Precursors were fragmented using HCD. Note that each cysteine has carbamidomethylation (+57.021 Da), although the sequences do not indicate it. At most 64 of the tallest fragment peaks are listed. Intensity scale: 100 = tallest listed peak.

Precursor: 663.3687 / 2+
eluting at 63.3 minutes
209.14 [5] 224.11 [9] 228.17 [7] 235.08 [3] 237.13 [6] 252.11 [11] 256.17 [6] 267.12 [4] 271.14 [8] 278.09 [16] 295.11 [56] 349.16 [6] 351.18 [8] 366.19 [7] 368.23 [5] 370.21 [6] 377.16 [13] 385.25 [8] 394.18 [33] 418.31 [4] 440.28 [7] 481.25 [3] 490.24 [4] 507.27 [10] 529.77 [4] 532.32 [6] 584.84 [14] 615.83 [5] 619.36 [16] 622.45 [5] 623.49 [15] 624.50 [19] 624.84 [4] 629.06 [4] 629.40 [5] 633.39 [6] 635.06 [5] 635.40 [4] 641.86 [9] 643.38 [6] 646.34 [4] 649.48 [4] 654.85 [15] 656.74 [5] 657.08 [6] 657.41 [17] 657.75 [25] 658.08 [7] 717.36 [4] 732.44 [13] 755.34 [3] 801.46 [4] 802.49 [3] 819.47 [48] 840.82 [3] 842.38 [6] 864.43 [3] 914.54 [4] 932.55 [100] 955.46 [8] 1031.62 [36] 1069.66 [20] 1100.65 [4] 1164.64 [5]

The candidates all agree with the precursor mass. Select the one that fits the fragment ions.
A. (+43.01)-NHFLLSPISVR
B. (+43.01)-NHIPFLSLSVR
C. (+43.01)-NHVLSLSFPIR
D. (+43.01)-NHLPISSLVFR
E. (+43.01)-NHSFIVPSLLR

(+43.01)-NHVLSLSFPIR, labeled C. Compare the matched b and y ions: 3 for A, 3 for B, 11 for C, 3 for D and 3 for E.

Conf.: 99%
Peak labels: y8 932.55, b2 295.11, y7 819.47, y9 1031.62, b3 394.18, b2-NH3 278.09, y5 619.36, precursor-NH3++ 654.85, y10++ 584.84, b3-NH3 377.16, y6 732.44, b4 507.27, y3 385.25, a3 366.19, internal HV 237.13, y4 532.32, y3-NH3 368.23, internal HV-CO 209.14, b4-NH3 490.24, y8-H2O 914.54, a2 267.12, y7-H2O 801.46